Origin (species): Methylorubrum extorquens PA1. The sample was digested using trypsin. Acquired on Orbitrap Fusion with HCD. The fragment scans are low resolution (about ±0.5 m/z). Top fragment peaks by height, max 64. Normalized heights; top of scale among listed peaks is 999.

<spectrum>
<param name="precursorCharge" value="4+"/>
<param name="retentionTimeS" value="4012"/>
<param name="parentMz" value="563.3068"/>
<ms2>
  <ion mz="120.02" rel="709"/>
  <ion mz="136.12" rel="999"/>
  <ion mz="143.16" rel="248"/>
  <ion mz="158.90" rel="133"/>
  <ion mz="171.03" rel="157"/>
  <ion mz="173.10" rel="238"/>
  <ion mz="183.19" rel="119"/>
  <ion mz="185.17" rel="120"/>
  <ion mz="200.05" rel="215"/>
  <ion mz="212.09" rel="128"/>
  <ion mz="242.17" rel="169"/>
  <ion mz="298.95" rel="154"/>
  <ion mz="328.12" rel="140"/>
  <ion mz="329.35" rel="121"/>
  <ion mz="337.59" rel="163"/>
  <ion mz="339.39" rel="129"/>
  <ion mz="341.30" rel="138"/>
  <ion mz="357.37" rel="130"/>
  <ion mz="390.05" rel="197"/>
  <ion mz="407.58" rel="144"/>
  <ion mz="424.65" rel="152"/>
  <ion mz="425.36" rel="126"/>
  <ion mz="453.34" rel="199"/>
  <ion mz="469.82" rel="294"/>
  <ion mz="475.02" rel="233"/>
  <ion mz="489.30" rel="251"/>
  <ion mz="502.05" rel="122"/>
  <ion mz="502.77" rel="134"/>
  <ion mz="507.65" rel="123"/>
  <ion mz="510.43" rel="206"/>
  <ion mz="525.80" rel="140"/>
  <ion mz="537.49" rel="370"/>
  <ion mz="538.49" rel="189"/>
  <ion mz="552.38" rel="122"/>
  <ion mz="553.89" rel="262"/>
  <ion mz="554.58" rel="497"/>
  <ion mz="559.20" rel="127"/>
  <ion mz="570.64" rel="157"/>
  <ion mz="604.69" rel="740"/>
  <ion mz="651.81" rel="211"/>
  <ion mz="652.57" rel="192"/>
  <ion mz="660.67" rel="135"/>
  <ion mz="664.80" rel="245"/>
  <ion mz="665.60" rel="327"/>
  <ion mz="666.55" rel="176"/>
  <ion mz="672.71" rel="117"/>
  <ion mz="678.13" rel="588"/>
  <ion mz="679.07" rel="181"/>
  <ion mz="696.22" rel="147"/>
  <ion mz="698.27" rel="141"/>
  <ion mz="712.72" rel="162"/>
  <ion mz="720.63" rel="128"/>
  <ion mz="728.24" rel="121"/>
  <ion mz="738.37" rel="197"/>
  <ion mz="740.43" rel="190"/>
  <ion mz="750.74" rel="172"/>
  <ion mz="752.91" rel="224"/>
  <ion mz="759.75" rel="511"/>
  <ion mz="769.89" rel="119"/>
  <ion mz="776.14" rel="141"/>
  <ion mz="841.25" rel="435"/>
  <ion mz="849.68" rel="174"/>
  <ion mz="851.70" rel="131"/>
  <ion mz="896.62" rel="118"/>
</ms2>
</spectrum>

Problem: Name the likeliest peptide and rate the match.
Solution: VAAQTVYYFTSAVALGAPHRK [secure, 99%]

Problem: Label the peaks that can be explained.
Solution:
120.02	F immonium
136.12	Y immonium
143.16	a(2)
171.03	b(2)
242.17	b(3)
453.34	b(5)-H2O
475.02	y(9)++
510.43	y(10)++
537.49	y(4)
552.38	b(6)-H2O
553.89	y(11)++
604.69	y(12)++
651.81	b(12)++
665.60	y(6)
666.55	y(6) isotope
678.13	y(13)++
759.75	y(14)++
841.25	y(15)++
849.68	y(8)